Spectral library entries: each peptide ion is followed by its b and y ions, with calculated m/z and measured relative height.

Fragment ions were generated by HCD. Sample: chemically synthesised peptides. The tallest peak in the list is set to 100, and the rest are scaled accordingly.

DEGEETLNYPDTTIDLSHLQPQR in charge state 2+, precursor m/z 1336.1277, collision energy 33
175.1190;20 "y1"
245.0768;12 "b2"
302.0983;10 "b3"
400.2303;51 "y3"
431.1409;11 "b4"
528.2889;17 "y4"
560.1835;6 "b5"
641.3729;17 "y5"
661.2311;12 "b6"
778.4318;20 "y6"
810.9207;9 "y14++"
865.4639;19 "y7"
888.3582;3 "b8"
892.4523;7 "y15++"
978.5479;64 "y8"
1051.4215;10 "b9"
1093.5748;30 "y9"
1206.6589;8 "y10"
1307.7067;17 "y11"
1408.7543;27 "y12"
1523.7812;10 "y13"
1620.8340;100 "y14"
1783.8973;24 "y15"
1897.9403;13 "y16"

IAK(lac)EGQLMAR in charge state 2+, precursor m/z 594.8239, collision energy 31
175.1190;45 "y1"
185.1284;31 "b2"
246.1561;18 "y2"
338.1840;2 "y6++"
377.1966;19 "y3"
385.2445;35 "b3"
490.2806;17 "y4"
502.7633;25 "y8++"
514.2871;4 "b4"
538.2819;10 "y9++"
618.3392;8 "y5"
675.3607;91 "y6"
699.3672;10 "b6"
804.4033;100 "y7"
812.4512;1 "b7"
1004.5193;73 "y8"
1075.5564;23 "y9"

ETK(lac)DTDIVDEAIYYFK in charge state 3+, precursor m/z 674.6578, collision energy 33
147.1128;32 "y1"
216.1105;2 "b3++"
231.0975;2 "b2"
294.1812;71 "y2"
367.1996;2 "y5++"
381.6613;2 "b6++"
431.2137;14 "b3"
438.2033;2 "b7++"
457.2445;68 "y3"
545.2510;4 "b9++"
546.2406;15 "b4"
609.7723;1 "b10++"
620.3079;90 "y4"
647.2883;6 "b5"
733.3920;51 "y5"
762.3152;63 "b6"
804.4291;57 "y6"
875.3993;46 "b7"
933.4716;40 "y7"
974.4677;7 "b8"
1048.4985;100 "y8"
1089.4946;6 "b9"
1147.5670;21 "y9"
1218.5372;2 "b10"
1260.6511;2 "y10"
1289.5743;3 "b11"

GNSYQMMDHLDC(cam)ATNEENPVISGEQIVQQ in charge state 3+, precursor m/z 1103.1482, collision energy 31
147.0764;100 "y1"
275.1350;85 "y2"
374.2034;34 "y3"
487.2875;20 "y4"
550.2256;3 "b5"
589.2419;2 "b10++"
646.7554;4 "b11++"
681.2661;1 "b6"
762.2892;2 "b13++"
801.4101;8 "y7"
812.8130;3 "b14++"
888.4421;12 "y8"
927.3335;2 "b8"
934.3558;10 "b16++"
998.8771;3 "b17++"
1001.5262;14 "y9"
1055.8986;13 "b18++"
1064.3925;6 "b9"
1153.9592;18 "b20++"
1177.4764;4 "b10"
1197.6473;19 "y11"
1254.0172;7 "b22++"
1292.5034;9 "b11"
1452.5341;3 "b12"
1523.5712;8 "b13"
1738.6617;2 "b15"
1996.7469;1 "b17"

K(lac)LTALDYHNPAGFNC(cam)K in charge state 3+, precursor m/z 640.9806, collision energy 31
147.1128;23 "y1"
314.2074;100 "b2"
507.7664;4 "b8++"
522.7376;23 "y9++"
564.7878;9 "b9++"
599.3763;1 "b5"
604.2693;1 "y10++"
613.3142;42 "b10++"
625.2762;20 "y5"
696.3134;2 "y6"
714.4033;12 "b6"
807.8992;2 "b14++"
877.4666;1 "b7"
1296.6583;11 "b11"
1353.6797;2 "b12"

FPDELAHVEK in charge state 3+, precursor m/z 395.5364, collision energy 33
147.1128;99 "y1"
245.1284;10 "b2"
256.6450;22 "y4++"
276.1554;35 "y2"
292.1635;8 "y5++"
348.7056;17 "y6++"
360.1554;5 "b3"
375.2238;65 "y3"
470.7404;18 "y8++"
489.1980;7 "b4"
512.2827;80 "y4"
519.2667;16 "y9++"
583.3198;100 "y5"
696.4039;63 "y6"
825.4465;31 "y7"
940.4734;72 "y8"

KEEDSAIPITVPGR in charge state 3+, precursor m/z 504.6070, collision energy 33
165.1002;2 "y3++"
175.1190;37 "y1"
232.1404;1 "y2"
258.1448;4 "b2"
329.1932;27 "y3"
370.2267;17 "y7++"
387.1874;42 "b3"
428.2616;12 "y4"
502.2144;6 "b4"
529.3093;100 "y5"
589.2464;5 "b5"
642.3933;23 "y6"
660.2835;43 "b6"
739.4461;63 "y7"
773.3676;74 "b7"

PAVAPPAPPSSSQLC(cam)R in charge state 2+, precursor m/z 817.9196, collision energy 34
169.0972;30 "b2"
175.1190;53 "y1"
268.1656;23 "b3"
339.2027;22 "b4"
516.2505;32 "y9++"
604.3453;8 "b7"
648.8219;100 "y12++"
934.4411;10 "y8"
1031.4939;47 "y9"
1102.5310;8 "y10"
1199.5837;37 "y11"
1296.6365;76 "y12"
1367.6736;11 "y13"